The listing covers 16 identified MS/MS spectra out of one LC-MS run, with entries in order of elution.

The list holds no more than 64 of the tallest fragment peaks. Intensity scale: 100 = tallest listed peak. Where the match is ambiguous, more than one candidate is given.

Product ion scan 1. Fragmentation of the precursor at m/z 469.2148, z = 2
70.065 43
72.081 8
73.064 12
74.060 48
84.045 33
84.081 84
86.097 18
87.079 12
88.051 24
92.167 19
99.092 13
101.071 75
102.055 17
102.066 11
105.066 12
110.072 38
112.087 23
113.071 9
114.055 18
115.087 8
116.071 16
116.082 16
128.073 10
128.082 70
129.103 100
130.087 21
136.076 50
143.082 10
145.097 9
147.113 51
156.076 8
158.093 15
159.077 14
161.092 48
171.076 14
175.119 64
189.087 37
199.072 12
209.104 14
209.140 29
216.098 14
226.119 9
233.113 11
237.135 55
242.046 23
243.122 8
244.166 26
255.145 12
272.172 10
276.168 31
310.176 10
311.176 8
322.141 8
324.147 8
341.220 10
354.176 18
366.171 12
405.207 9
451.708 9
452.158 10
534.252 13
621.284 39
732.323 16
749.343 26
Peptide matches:
1. TSQSEETR - 0.99
Peaks accounted for:
- y1, 175.119
- y2, 276.168
- y3, 405.207
- y4, 534.252
- y5, 621.284
- y6, 749.343
- b2, 189.087
- y1-NH3, 158.093
- y6-NH3, 732.323
- y6-H2O++, 366.171
- b2-H2O, 171.076
- a1, 74.060
- a2, 161.092
- Imm-E-H2O, 84.045
- Imm-Q, 101.071
- Imm-E, 102.055
- Imm-R-NH3, 112.087

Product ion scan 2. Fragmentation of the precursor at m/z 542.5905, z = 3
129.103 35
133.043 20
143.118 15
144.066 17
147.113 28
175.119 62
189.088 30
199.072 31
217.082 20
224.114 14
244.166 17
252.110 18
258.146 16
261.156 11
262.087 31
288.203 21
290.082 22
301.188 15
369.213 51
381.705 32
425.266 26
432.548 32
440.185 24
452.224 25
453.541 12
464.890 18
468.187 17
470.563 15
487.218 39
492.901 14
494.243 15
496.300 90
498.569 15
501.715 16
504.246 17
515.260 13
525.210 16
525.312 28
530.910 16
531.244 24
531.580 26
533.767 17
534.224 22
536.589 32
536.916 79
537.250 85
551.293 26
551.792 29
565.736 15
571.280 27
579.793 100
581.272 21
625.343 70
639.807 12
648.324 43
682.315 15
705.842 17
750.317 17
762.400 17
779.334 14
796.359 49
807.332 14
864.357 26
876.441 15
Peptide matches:
1. DTNHGPQNHEAHLR - 0.99
Peaks accounted for:
- y1, 175.119
- y2, 288.203
- y3, 425.266
- y4, 496.300
- y5, 625.343
- y6, 762.400
- y6++, 381.705
- y7, 876.441
- y10++, 579.793
- y11++, 648.324
- y11+++, 432.548
- y12+++, 470.563
- y13+++, 504.246
- b2, 217.082
- b4, 468.187
- b5, 525.210
- b7, 750.317
- b8, 864.357
- b10++, 565.736
- y8-NH3++, 494.243
- y10-NH3++, 571.280
- y11-NH3++, 639.807
- b2-H2O, 199.072
- a2, 189.088
- precursor-H2O+++, 536.589
- precursor-NH3+++, 536.916
- NH-CO internal, 224.114
- NH internal, 252.110
- precursor-NH3+++ isotope, 537.250

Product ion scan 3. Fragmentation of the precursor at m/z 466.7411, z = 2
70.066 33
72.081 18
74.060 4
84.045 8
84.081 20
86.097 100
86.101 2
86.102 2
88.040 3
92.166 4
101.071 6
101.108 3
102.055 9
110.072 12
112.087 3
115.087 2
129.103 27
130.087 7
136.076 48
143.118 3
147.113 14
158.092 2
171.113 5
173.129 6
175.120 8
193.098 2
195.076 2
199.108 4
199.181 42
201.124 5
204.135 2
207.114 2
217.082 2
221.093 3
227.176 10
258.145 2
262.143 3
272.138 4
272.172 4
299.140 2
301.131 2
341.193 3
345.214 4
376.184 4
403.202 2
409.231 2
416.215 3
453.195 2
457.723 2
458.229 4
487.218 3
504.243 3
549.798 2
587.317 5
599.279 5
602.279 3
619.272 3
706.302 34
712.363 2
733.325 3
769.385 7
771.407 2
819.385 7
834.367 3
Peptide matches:
1. LLSDQNDK - 0.99
Peaks accounted for:
- y1, 147.113
- y2, 262.143
- y3, 376.184
- y4, 504.243
- y5, 619.272
- y6, 706.302
- y7, 819.385
- b2, 227.176
- y1-H2O, 129.103
- y1-NH3, 130.087
- y4-NH3, 487.218
- y5-H2O++, 301.131
- a2, 199.181
- precursor-NH3++, 458.229
- LS-CO internal, 173.129
- LS internal, 201.124
- Imm-Q-NH3, 84.045
- Imm-K-NH3, 84.081
- Imm-L/I, 86.097
- Imm-D, 88.040
- Imm-Q, 101.071
- Imm-K, 101.108

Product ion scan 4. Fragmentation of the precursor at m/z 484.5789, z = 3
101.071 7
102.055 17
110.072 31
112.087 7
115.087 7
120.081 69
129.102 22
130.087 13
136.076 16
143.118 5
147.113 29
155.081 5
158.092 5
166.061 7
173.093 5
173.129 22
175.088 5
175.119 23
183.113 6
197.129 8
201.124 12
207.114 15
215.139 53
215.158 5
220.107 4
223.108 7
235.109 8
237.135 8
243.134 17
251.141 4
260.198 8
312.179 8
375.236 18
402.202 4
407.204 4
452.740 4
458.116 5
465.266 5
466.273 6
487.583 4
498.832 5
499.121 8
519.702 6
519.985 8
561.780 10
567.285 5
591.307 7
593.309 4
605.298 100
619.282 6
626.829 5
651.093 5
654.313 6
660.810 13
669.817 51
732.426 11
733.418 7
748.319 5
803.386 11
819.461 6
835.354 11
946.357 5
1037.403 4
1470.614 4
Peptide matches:
1. LESYRPDTDLSR - 0.99
Peaks accounted for:
- y1, 175.119
- y3, 375.236
- y5, 591.307
- y7, 803.386
- y7++, 402.202
- y9++, 561.780
- y10++, 605.298
- y11++, 669.817
- b2, 243.134
- y1-NH3, 158.092
- y11-H2O++, 660.810
- a2, 215.139
- LS-CO internal, 173.129
- LS-H2O internal, 183.113
- LS internal, 201.124
- SYR internal, 407.204
- Imm-E, 102.055
- Imm-R-NH3, 112.087
- Imm-Y, 136.076

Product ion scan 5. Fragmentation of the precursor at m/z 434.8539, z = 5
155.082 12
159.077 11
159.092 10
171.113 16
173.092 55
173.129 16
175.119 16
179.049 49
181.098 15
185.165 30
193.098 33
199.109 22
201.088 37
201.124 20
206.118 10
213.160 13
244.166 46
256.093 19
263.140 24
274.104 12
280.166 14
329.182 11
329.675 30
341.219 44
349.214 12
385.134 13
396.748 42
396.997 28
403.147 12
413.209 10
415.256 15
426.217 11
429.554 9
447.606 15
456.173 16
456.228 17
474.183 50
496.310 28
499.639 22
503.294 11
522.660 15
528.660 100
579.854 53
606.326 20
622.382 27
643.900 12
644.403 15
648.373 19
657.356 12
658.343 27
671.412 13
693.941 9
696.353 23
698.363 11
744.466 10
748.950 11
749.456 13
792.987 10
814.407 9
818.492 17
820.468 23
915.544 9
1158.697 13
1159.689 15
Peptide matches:
1. AEGTDIPTVKPLKPRPEPPK - 0.90
Peaks accounted for:
- y2, 244.166
- y3, 341.219
- y3++, 171.113
- y7, 820.468
- y10, 1158.697
- y10++, 579.854
- y11++, 643.900
- y13+++, 496.310
- y14+++, 528.660
- b2, 201.088
- b5, 474.183
- b5-H2O, 456.173
- a2, 173.092
- GTD-H2O internal, 256.093
- GTD internal, 274.104
- EGTD internal, 403.147
- y11++ isotope, 644.403

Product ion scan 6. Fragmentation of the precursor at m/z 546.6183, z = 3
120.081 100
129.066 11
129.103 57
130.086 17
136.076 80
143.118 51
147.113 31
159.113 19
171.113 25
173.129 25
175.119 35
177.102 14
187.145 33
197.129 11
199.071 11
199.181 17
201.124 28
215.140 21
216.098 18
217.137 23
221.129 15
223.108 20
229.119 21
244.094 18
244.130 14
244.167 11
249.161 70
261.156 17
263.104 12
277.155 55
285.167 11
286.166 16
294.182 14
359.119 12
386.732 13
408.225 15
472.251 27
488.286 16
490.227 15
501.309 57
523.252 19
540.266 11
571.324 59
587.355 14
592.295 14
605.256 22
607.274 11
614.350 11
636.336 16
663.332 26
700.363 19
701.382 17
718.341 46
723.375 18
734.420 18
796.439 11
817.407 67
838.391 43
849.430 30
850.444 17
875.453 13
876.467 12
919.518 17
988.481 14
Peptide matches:
1. KKDEISVDSLDFNK - 0.99
Peaks accounted for:
- y1, 147.113
- y2, 261.156
- y3, 408.225
- y4, 523.252
- y5, 636.336
- y6, 723.375
- y7, 838.391
- b2++, 129.103
- b5, 614.350
- b6, 701.382
- y1-NH3, 130.086
- y2-NH3, 244.130
- LDFN internal, 490.227
- Imm-F, 120.081
Looks chimeric with: NEDFVEIAR (2+), giving y1 175.119, b2 244.094, b3 359.119, y4 488.286, y5 587.355, b5 605.256, y6 734.420

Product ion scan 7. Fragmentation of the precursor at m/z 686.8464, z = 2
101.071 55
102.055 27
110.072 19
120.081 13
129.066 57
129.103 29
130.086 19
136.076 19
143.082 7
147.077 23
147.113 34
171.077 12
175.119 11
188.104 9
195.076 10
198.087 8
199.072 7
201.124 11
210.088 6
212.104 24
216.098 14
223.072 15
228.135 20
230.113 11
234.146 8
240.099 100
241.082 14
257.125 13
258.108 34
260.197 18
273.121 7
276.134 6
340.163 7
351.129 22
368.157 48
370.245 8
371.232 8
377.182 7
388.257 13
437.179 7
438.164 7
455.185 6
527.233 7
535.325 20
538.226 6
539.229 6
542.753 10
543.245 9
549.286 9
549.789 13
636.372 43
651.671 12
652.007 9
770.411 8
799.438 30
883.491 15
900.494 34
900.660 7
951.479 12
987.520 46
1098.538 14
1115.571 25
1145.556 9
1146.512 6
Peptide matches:
1. EQQSTYTFQLK - 0.99
Peaks accounted for:
- y1, 147.113
- y2, 260.197
- y3, 388.257
- y4, 535.325
- y5, 636.372
- y6, 799.438
- y7, 900.494
- y8, 987.520
- y9, 1115.571
- b2, 258.108
- y1-H2O, 129.103
- y1-NH3, 130.086
- y3-H2O, 370.245
- y3-NH3, 371.232
- y9-NH3, 1098.538
- y9-H2O++, 549.286
- b2-H2O, 240.099
- b2-NH3, 241.082
- b3-H2O, 368.157
- b4-H2O, 455.185
- a1, 102.055
- a2, 230.113
- QS-CO internal, 188.104
- QS-H2O internal, 198.087
- QS internal, 216.098
- QQ internal, 257.125
- FQ internal, 276.134
- TFQ internal, 377.182
- Imm-Q, 101.071
- Imm-F, 120.081
- Imm-Y, 136.076

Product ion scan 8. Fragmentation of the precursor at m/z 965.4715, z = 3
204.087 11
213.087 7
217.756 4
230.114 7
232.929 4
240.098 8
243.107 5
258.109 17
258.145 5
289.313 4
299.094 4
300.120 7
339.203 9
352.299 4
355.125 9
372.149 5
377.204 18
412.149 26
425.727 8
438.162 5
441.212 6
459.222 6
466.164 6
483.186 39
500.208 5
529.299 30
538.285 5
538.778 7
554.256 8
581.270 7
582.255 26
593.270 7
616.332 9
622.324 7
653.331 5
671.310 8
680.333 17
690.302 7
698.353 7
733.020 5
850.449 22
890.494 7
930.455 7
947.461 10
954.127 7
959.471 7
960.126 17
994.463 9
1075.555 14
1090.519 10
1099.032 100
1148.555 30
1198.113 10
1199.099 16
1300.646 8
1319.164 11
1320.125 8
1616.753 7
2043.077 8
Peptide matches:
1. QENGAVVPLQAGDGEEGPAPQPHSPPSTK - 0.90
Peaks accounted for:
- y5, 529.299
- y6, 616.332
- y7++, 377.204
- y8, 850.449
- y8++, 425.727
- y10, 1075.555
- y10++, 538.285
- y12++, 622.324
- y13, 1300.646
- y22++, 1099.032
- y23++, 1148.555
- y24++, 1198.113
- y27++, 1319.164
- b2, 258.109
- b3, 372.149
- b5, 500.208
- b7, 698.353
- y22-NH3++, 1090.519
- b2-H2O, 240.098
- b3-NH3, 355.125
- b4-NH3, 412.149
- b5-NH3, 483.186
- b6-H2O, 581.270
- b6-NH3, 582.255
- b7-H2O, 680.333
- a2, 230.114
- precursor-H2O+++, 959.471
- NGA internal, 243.107
- PLQ internal, 339.203

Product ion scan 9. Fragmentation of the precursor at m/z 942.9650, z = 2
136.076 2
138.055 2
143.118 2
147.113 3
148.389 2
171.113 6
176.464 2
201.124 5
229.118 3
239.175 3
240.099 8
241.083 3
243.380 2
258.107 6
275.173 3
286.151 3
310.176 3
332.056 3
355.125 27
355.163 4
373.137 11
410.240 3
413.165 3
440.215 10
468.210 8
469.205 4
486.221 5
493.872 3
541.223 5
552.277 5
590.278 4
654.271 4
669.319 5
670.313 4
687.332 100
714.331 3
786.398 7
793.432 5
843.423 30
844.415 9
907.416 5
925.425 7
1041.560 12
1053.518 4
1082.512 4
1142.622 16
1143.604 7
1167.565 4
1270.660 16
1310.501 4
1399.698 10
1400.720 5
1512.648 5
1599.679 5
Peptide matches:
1. EQDLEGATVVGVPGEEQK - 0.99
Peaks accounted for:
- y1, 147.113
- y2, 275.173
- y5, 590.278
- y6, 687.332
- y7, 786.398
- y8, 843.423
- y10, 1041.560
- y13, 1270.660
- y14, 1399.698
- b2, 258.107
- b3, 373.137
- b4, 486.221
- y6-H2O, 669.319
- y6-NH3, 670.313
- b2-H2O, 240.099
- b2-NH3, 241.083
- b3-H2O, 355.125
- b4-H2O, 468.210
- b6-H2O, 654.271
- b9-H2O, 925.425
- b11-NH3, 1082.512
- TV internal, 201.124
- DL internal, 229.118
- PGEE internal, 413.165
- PGEEQ internal, 541.223

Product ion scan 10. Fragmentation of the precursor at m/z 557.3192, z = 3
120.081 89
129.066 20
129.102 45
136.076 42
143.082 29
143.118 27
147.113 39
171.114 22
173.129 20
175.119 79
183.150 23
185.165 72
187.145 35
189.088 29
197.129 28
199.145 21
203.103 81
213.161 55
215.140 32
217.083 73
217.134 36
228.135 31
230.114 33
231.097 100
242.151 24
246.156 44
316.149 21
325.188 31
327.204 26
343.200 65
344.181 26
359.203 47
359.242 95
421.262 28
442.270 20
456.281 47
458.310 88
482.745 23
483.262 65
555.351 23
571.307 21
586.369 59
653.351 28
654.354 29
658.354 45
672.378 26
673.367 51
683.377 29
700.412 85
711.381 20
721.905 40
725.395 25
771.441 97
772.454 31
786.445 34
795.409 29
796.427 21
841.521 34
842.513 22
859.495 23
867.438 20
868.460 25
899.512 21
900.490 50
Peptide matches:
1. ITQLVSEQANQVLAR - 0.99
Peaks accounted for:
- y1, 175.119
- y2, 246.156
- y3, 359.242
- y4, 458.310
- y5, 586.369
- y6, 700.412
- y8, 899.512
- b2, 215.140
- b3, 343.200
- b4, 456.281
- b5, 555.351
- b2-H2O, 197.129
- b3-H2O, 325.188
- a2, 187.145
- VSE internal, 316.149
- TQLV internal, 442.270

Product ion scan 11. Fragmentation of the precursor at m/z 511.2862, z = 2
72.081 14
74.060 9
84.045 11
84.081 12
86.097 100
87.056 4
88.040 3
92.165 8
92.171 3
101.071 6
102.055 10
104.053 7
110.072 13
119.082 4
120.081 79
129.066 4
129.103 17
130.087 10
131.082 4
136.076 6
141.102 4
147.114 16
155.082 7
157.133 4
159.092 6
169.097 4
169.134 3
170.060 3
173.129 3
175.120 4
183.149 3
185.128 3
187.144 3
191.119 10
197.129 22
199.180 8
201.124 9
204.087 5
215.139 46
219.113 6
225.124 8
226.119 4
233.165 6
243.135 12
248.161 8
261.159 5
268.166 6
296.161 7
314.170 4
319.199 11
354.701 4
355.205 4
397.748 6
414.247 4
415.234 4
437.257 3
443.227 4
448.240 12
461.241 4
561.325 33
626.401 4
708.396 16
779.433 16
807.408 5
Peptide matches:
1. ELAFLEATK - 0.99
Peaks accounted for:
- y1, 147.114
- y2, 248.161
- y3, 319.199
- y4, 448.240
- y5, 561.325
- y6, 708.396
- y6++, 354.701
- y7, 779.433
- b2, 243.135
- b3, 314.170
- b4, 461.241
- y1-H2O, 129.103
- y1-NH3, 130.087
- b2-H2O, 225.124
- b3-H2O, 296.161
- b4-H2O, 443.227
- a1, 102.055
- a2, 215.139
- LA-CO internal, 157.133
- LA internal, 185.128
- AF-CO internal, 191.119
- AF internal, 219.113
- FL-CO internal, 233.165
- FL internal, 261.159
- Imm-T, 74.060
- Imm-E-H2O, 84.045
- Imm-K-NH3, 84.081
- Imm-L/I, 86.097
- Imm-F, 120.081

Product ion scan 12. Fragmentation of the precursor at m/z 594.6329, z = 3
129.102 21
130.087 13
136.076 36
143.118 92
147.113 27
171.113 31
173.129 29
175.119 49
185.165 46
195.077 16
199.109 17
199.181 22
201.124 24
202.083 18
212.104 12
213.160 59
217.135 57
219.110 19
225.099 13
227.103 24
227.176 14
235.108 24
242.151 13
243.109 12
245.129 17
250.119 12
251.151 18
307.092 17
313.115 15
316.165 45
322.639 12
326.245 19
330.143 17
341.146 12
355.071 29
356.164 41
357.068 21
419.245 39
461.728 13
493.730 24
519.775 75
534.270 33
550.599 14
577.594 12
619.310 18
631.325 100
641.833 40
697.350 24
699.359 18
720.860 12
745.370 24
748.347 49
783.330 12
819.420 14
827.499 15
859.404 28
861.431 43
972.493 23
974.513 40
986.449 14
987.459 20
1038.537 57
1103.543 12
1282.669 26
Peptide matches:
1. GISNQPFPELHC(+57.02)AALK - 0.90
Peaks accounted for:
- y1, 147.113
- y6, 699.359
- y9, 1038.537
- y9++, 519.775
- y11, 1282.669
- y11++, 641.833
- b2, 171.113
- y1-H2O, 129.102
- y1-NH3, 130.087
- y12-NH3++, 697.350
- a2, 143.118
- SNQ internal, 330.143
Looks chimeric with: NPEISHMLNNPDIMR (3+), giving y1 175.119, b2 212.104, b3 341.146, y3 419.245, y4 534.270, y5 631.325, y6 745.370, y8 972.493, y9 1103.543

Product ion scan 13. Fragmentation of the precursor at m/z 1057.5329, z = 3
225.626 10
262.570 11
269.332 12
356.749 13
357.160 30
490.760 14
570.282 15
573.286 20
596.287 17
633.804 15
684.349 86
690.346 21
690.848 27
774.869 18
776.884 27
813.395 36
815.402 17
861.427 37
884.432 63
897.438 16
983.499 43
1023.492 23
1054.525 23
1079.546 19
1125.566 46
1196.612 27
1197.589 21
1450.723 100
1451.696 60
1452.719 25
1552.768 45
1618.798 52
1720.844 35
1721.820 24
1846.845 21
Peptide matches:
1. LGAEEERPGTPELAPAPMQAAAVAEPMPSPR - 0.90
Peaks accounted for:
- y6, 684.349
- y7, 813.395
- y8, 884.432
- y9, 983.499
- y10, 1054.525
- y11, 1125.566
- y12, 1196.612
- y15, 1552.768
- y15++, 776.884
- y17, 1720.844
- b12++, 633.804
- b13++, 690.346
- b14, 1450.723
- b16, 1618.798
- b20++, 1023.492
- PMQ internal, 357.160
- PAPMQA internal, 596.287
- b13++ isotope, 690.848

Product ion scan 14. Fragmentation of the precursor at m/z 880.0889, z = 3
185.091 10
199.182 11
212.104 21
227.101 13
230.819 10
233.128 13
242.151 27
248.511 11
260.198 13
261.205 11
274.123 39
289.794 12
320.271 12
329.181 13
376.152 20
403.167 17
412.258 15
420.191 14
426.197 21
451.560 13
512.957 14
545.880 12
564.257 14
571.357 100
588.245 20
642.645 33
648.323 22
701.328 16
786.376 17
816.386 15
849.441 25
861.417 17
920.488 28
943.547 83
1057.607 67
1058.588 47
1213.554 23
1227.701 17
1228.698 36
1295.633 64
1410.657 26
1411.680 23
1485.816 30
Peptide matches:
1. IQSWSTTNPNVDPYDAYDPSVLR - 0.90
Peaks accounted for:
- y5, 571.357
- y7, 849.441
- y8, 920.488
- y11, 1295.633
- y11++, 648.323
- y12, 1410.657
- b2, 242.151
- b3, 329.181
- b7-H2O, 786.376
- DPY internal, 376.152
- PNVD internal, 426.197

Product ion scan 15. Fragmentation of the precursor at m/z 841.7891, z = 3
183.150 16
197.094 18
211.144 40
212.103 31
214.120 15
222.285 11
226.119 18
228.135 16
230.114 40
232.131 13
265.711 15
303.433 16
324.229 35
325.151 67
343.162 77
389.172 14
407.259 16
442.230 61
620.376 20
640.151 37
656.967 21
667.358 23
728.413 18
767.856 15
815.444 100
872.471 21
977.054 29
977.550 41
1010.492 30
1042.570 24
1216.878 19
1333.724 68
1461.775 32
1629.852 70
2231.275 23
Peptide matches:
1. (+42.01)-ATQVEPLLPAGAPLLQAEEHGLAR - 0.90
Peaks accounted for:
- y9, 1010.492
- y12, 1333.724
- y12++, 667.358
- y14, 1461.775
- y16, 1629.852
- y16++, 815.444
- y19++, 977.054
- b3, 343.162
- b4, 442.230
- b2-H2O, 197.094
- b3-H2O, 325.151
- PL-CO internal, 183.150
- PL internal, 211.144
- TQ-H2O internal, 212.103
- PAG internal, 226.119
- QV internal, 228.135
- TQ internal, 230.114
- PLL internal, 324.229
- y19++ isotope, 977.550

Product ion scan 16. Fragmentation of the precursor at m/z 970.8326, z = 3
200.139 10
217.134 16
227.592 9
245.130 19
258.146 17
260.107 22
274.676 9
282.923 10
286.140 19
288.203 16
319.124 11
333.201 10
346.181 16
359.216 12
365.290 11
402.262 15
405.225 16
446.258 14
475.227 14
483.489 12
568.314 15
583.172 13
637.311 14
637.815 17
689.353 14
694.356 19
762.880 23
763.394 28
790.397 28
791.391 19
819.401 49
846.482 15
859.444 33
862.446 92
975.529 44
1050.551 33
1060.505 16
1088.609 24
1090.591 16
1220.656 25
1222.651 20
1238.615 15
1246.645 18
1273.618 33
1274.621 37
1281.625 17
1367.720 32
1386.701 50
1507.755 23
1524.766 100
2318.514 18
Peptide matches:
1. DGIEPGHIPGSVNIPFTEFLTNEGLEK - 0.90
Peaks accounted for:
- y4, 446.258
- y6, 689.353
- y7, 790.397
- y9, 1050.551
- y13, 1524.766
- y13++, 762.880
- b3, 286.140
- b8, 819.401
- b11, 1060.505
- b13, 1273.618
- b13++, 637.311
- b14, 1386.701
- y13-NH3, 1507.755
- a3, 258.146
- PGHI internal, 405.225
- PGSVNI internal, 568.314
- b13++ isotope, 637.815
- b13 isotope, 1274.621

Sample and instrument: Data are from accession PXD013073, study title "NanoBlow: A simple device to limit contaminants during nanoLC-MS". The sample was taken from Mus musculus. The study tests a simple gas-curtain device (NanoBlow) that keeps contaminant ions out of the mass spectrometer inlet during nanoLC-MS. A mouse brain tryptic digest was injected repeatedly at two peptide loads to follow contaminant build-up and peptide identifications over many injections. Whole mouse brain lysed in SDC, reduced/alkylated, trypsin digested, HLB-SPE cleanup; Easy-nLC 1000 with 7 cm C18-AQ column, 12 or 120 min gradients, Q Exactive positive mode, top-15 DDA HCD. The sample: material: brain tryptic digest; dose: 100 ng peptide injected. Proteolysis was carried out with trypsin. Acquisition details: instrument Q Exactive, fragmentation HCD.